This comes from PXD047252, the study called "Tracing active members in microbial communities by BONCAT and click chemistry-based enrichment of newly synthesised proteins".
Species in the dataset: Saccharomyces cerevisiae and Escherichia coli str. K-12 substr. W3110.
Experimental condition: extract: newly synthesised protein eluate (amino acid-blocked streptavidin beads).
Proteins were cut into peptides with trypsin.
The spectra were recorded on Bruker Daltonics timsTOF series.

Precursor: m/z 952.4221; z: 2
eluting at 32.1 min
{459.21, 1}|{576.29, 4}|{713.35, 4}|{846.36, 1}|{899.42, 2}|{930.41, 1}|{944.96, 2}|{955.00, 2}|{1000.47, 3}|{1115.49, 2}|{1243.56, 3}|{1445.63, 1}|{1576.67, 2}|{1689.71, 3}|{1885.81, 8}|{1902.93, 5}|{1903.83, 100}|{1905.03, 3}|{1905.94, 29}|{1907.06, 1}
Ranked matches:
1. TLDEMAQDTWHWQSR, 0.90
Mods: none; Formula: C82H118N24O27S; Calculated mass: 1902.8319 Da; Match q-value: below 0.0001; Protein: UDP-glucose 4-epimerase (galE, P09147); Position in protein: 317-331
Assigned peaks:
- precursor, 1903.83
- y4, 576.29
- y5, 713.35
- y7, 1000.47
- y9, 1243.56
- y13, 1689.71
- y6, 899.42
- y8, 1115.49
- y11, 1445.63
- b4, 459.21